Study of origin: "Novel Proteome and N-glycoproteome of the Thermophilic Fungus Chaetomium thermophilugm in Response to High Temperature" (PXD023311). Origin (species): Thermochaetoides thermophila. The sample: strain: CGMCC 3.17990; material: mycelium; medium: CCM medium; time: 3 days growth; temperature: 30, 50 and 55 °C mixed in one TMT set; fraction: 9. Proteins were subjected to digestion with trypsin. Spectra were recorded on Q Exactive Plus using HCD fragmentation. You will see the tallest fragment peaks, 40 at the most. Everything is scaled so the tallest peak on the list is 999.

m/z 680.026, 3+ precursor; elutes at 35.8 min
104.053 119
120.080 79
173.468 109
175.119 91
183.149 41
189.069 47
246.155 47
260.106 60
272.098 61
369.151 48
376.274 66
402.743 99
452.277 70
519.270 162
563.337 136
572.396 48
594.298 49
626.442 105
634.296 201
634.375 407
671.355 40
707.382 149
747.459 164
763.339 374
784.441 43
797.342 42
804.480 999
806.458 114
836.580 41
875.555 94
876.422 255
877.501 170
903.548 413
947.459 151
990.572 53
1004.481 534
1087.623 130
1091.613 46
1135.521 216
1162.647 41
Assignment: [+229.1629]-YGIALGVMGALEDC[+57.0215]IAR (near certain)
PTMs: a TMT 6/10/11-plex tag on the N-terminus and carbamidomethylation on C14 | Chemical formula: C86[13C]4H149N22[15N]O26S2 | Intensity explained: 75% | Observed mass: 2037.056 Da | Residues whose order the peaks leave open: Y1-I3, C14-I15
Explained peaks: 804.480 [b6]; 1004.481 [y9]; 903.548 [b7]; 634.375 [b4]; 763.339 [y6]; 876.422 [y7]; 1135.521 [y10]; 634.296 [y5]; 747.459 [b5]; 519.270 [y4]; 947.459 [y8]; 563.337 [b3]; 104.053 [imm. M]; 875.555 [a7]; 175.119 [y1]; 260.106 [internal-MGA]; 189.069 [internal-MG]; 246.155 [y2]; 1091.613 [b9]; 1162.647 [b10]